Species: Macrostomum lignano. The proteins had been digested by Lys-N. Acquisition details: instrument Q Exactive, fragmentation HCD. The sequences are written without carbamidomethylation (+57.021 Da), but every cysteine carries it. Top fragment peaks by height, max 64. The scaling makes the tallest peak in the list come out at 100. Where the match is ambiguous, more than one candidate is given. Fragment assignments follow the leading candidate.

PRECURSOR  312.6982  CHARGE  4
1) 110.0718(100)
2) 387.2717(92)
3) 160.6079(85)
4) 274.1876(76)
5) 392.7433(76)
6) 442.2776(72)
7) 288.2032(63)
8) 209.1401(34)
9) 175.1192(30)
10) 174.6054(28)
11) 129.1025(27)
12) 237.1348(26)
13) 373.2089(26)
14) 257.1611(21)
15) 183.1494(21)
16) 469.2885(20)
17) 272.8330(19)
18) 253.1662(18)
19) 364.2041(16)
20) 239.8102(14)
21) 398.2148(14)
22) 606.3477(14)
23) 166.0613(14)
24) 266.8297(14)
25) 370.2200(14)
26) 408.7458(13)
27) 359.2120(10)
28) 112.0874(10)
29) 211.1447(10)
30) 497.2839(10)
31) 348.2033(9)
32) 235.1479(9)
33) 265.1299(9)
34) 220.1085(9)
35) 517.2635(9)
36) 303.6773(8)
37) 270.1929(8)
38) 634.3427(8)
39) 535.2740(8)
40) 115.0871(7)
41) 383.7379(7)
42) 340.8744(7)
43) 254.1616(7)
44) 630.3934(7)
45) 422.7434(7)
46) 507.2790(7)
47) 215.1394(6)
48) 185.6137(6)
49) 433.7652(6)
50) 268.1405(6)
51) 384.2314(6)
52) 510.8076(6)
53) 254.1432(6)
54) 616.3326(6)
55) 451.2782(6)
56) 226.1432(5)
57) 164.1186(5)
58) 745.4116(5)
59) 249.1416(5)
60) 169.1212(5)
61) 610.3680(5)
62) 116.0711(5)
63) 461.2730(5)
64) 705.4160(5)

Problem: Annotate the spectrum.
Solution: 274.1876 [y2 +RV]; 387.2717 [y3 +I]; 630.3934 [y6 +GSV]; 442.2776 [y8^2 +PR]; 510.8076 [y9^2 +H]; 340.8744 [y9^3]; 257.1611 [y2-17]; 433.7652 [y8-17^2]; 211.1447 [b2-17]; 348.2033 [b3-17]; 174.6054 [b3-17^2]; 745.4116 [b7-17]; 373.2089 [b7-17^2]; 422.7434 [b8-17^2]; 398.2148 [int PRGS]; 497.2839 [int PRGSV]; 610.3680 [int PRGSVI]; 110.0718 [imm H]; 112.0874 [imm R-17]

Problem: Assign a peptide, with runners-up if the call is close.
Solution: KVHPRGSVIRV (confidence 0.99)

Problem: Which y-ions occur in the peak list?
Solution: y2, y3, y6, y8 and y9.

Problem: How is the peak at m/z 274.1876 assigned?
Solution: The peak at m/z 274.1876 comes from y2, that is, the last 2 residues (RV), charge 1+.

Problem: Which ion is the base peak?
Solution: The peak at m/z 110.0718 comes from imm H, that is, the immonium ion of histidine.

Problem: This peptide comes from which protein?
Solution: Inorganic pyrophosphatase (A0A1I8G0H3), residues 225 to 235; number of other genes with the same peptide: 2.